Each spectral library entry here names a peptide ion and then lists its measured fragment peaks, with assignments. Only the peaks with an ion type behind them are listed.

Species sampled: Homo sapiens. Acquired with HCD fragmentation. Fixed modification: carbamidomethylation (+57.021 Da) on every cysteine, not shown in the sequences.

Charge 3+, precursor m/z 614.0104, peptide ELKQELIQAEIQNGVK
129.102   29% (y1-H2O); 130.086   10% (y1-NH3); 147.113   20% (y1); 201.087   8% (int. AE); 215.138   14% (a2);
242.150   16% (int. IQ); 303.202   8% (y3); 362.205   7% (b6-H2O++); 371.190   11% (int. QEL); 417.245   23% (y4);
481.278   11% (b4-H2O); 484.761   33% (y9-H2O++); 499.289   18% (b4); 527.297   9% (b9++); 528.279   16% (y5-NH3);
545.304   35% (y5); 610.320   24% (b5-H2O); 628.327   19% (b5); 723.406   53% (b6-H2O); 741.413   44% (b6);
787.430   60% (y7); 836.488   18% (b7-H2O); 854.497   16% (b7); 858.466   100% (y8); 969.499   39% (y9-NH3);
986.525   48% (y9)
Match probability: 0.99

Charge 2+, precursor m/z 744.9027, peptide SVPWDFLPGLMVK
129.103   5% (y1-H2O); 130.087   5% (y1-NH3); 147.114   6% (y1); 155.082   7% (int. PG); 159.093   11% (Imm-W);
159.114   15% (a2); 246.183   6% (y2); 256.146   42% (int. PW-CO); 268.167   20% (int. LPG); 284.141   40% (int. PW);
302.116   6% (int. WD); 377.224   12% (y3); 399.169   56% (int. PWD); 399.211   17% (int. PGLM); 449.184   4% (int. WDF);
498.278   23% (int. PGLMV); 546.237   15% (int. PWDF); 547.330   6% (y5); 644.384   100% (y6); 651.852   3% (y11++);
659.322   7% (int. PWDFL); 757.470   18% (y7); 904.538   21% (y8); 1019.566   44% (y9); 1205.647   11% (y10)
Match probability: 0.99